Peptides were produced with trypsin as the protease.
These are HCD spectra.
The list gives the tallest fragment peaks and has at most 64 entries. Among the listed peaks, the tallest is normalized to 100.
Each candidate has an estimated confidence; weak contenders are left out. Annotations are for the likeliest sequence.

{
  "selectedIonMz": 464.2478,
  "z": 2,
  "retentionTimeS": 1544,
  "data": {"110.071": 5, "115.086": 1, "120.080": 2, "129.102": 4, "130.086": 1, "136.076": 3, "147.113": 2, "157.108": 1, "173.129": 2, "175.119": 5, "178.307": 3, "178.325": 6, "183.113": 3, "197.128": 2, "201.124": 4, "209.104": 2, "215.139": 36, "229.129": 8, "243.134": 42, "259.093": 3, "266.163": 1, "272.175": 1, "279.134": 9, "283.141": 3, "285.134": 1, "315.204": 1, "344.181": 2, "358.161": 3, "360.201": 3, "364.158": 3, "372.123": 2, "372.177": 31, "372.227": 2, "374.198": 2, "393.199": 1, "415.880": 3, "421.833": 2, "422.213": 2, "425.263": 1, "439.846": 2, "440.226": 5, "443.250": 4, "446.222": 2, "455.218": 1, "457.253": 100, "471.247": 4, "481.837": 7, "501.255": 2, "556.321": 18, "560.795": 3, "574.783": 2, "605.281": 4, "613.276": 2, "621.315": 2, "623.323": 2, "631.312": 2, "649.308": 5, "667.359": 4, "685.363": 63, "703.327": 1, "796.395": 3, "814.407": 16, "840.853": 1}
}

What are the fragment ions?
175.119 -> y1 +R; 360.201 -> y4 +GGA; 457.253 -> y5 +P; 229.129 -> y5++; 556.321 -> y6 +V; 685.363 -> y7 +E; 814.407 -> y8 +E; 243.134 -> b2 +LE; 372.177 -> b3 +E; 471.247 -> b4 +V; 157.108 -> y1-H2O; 440.226 -> y5-NH3; 667.359 -> y7-H2O; 796.395 -> y8-H2O; 215.139 -> a2; 344.181 -> a3; 443.250 -> a4; 197.128 -> int. VP; 259.093 -> int. EE; 283.141 -> int. PGGA; 358.161 -> int. EEV; 455.218 -> int. EEVP

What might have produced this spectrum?
LEEVPGGAR [near certain, 99%]

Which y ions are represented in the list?
y1, y4, y5, y6, y7 and y8.

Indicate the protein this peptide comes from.
RHTO0S22e02476g1_1 (RHTO0S_22e02476g, A0A061BM83, Rhodotorula toruloides), residues 1324 to 1332; the same sequence is also encoded elsewhere (other genes: 1).

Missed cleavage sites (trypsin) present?
Count: 0.

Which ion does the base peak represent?
You are looking at y5 at m/z 457.253, which corresponds to the last 5 residues (PGGAR), charge 1+.